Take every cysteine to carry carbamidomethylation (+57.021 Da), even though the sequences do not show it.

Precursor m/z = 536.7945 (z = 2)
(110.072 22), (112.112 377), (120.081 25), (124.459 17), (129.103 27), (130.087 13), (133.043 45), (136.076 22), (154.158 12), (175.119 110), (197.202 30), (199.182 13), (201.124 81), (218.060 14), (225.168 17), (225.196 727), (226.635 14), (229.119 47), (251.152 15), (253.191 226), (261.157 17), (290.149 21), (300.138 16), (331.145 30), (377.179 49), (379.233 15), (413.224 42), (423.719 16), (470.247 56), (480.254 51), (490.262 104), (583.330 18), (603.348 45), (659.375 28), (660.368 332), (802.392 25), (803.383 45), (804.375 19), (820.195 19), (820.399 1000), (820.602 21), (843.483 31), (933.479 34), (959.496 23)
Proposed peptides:
* (+26.02)-LLCGLLSDR	0.75
Peak assignments: 175.119 (y1) | 290.149 (y2) | 377.179 (y3) | 490.262 (y4) | 603.348 (y5) | 660.368 (y6) | 820.399 (y7) | 933.479 (y8) | 253.191 (b2) | 413.224 (b3) | 470.247 (b4) | 583.330 (b5) | 802.392 (y7-H2O) | 803.383 (y7-NH3) | 112.112 (a1) | 225.196 (a2) | 201.124 (int LS) | 218.060 (int CG) | 331.145 (int LCG) | 133.043 (immonium C(cam))

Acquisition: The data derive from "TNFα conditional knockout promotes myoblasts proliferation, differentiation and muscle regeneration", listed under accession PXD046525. Species sampled: Mus musculus. Conditions of this sample: material: primary myoblasts; genotype: floxed control (Tnf flox); time: 2 days differentiation; extract: cytoplasmic protein fraction. Digested with trypsin. Measured on Orbitrap Exploris 480 (HCD).